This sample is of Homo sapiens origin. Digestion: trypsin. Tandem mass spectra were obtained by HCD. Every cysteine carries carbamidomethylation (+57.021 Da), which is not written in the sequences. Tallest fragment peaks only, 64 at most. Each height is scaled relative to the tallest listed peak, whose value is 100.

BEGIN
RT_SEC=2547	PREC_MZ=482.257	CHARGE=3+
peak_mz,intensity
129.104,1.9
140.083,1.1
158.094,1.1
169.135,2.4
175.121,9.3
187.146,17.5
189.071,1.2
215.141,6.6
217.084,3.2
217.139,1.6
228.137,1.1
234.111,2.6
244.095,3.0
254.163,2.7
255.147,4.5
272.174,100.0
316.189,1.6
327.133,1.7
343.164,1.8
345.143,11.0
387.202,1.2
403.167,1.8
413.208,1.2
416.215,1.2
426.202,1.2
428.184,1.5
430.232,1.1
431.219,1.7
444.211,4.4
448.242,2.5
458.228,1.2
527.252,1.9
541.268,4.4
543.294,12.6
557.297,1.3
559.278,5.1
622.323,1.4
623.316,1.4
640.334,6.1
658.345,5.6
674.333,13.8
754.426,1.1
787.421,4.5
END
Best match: TITDQVLMGVDPR
Certainty: 99%
Modified residues: none; Molecular formula: C61H105N17O21S; Theoretical neutral mass: 1443.7392 Da; Residues whose order the peaks leave open: T1-I2, G9-V10
What each peak is: y1-NH3 (158.094); y1 (175.121); a2 (187.146); int(MG) (189.071); b2 (215.141); int(TD) (217.084); int(QV) (228.137); int(DQ) (244.095); y2-H2O (254.163); y2-NH3 (255.147); y2 (272.174); b3 (316.189); int(TDQ-H2O) (327.133); int(DQV) (343.164); int(TDQ) (345.143); y3 (387.202); int(MGVD) (403.167); b4-H2O (413.208); b4 (431.219); int(TDQV) (444.211); int(ITDQ) (458.228); b5-H2O (541.268); y5 (543.294); b5 (559.278); b6-H2O (640.334); b6 (658.345); y6 (674.333); y7 (787.421)